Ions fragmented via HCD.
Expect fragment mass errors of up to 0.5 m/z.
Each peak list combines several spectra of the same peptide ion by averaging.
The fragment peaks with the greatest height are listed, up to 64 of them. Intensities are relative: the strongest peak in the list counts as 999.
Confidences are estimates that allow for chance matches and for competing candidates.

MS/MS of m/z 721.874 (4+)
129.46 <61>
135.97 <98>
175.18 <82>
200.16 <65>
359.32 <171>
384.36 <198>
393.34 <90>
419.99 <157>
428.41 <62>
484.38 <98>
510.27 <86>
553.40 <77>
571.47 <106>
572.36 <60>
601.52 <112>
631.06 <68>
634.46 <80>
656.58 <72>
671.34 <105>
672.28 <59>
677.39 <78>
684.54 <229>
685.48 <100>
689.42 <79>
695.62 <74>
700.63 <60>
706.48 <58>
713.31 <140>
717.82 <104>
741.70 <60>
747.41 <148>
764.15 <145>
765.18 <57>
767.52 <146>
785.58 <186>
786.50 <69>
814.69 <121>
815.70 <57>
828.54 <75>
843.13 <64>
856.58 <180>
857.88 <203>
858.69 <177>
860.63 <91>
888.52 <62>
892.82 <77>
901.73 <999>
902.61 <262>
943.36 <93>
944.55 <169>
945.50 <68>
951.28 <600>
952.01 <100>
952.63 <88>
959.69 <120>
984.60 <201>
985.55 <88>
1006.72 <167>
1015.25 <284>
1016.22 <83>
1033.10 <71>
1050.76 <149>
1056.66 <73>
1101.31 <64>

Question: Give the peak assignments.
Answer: {"175.18": "y1", "359.32": "y3", "631.06": "y11 2+", "695.62": "y12 2+", "764.15": "y13 2+", "814.69": "y14 2+", "857.88": "y15 2+", "901.73": "y16 2+", "601.52": "y16 3+", "951.28": "y17 2+", "1015.25": "y18 2+", "1050.76": "y19 2+", "1101.31": "y20 2+", "484.38": "b4", "571.47": "b5", "684.54": "b6", "785.58": "b7", "393.34": "b7 2+", "856.58": "b8", "984.60": "b9", "553.40": "b5-H2O", "767.52": "b7-H2O", "656.58": "a6", "717.82": "precursor-H2O 4+", "685.48": "b6 M+1", "786.50": "b7 M+1", "985.55": "b9 M+1"}

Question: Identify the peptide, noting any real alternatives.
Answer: REVVSLTAQVSSTHEERESATLDAIR 99%